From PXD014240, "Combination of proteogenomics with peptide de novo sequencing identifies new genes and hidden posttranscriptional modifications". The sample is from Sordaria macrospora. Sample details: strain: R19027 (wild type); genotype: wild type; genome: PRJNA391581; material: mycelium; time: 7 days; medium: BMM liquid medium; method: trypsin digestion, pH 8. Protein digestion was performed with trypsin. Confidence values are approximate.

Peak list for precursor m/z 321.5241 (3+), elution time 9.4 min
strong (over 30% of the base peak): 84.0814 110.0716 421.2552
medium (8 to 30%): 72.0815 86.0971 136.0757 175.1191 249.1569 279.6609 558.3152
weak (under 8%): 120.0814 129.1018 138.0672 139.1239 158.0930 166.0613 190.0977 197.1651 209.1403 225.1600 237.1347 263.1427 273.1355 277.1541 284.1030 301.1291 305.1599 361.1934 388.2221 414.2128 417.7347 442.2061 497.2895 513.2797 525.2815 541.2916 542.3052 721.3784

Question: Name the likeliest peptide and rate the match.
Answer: KLYHVFR (0.99)

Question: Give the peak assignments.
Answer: imm V (72.0815); imm K-NH3 (84.0814); imm L/I (86.0971); imm H (110.0716); imm F (120.0814); imm Y (136.0757); y(1)-NH3+ (158.0930); y(1)+ (175.1191); internal HV-CO (209.1403); b(2)-NH3+ (225.1600); internal HV (237.1347); b(4)-NH3++ (263.1427); internal YH-CO (273.1355); internal LY (277.1541); y(4)++ (279.6609); internal YH (301.1291); y(2)-NH3+ (305.1599); y(5)++ (361.1934); b(3)-NH3+ (388.2221); internal LYH (414.2128); y(6)++ (417.7347); y(3)+ (421.2552); internal LYHV (513.2797); b(4)-NH3+ (525.2815); y(4)-NH3+ (541.2916); b(4)+ (542.3052); y(4)+ (558.3152); y(5)+ (721.3784)

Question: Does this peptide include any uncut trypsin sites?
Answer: 1 in total, after K1.

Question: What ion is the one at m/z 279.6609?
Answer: m/z 279.6609 is assigned as y(4)++, that is, the last 4 residues (HVFR), charge 2+.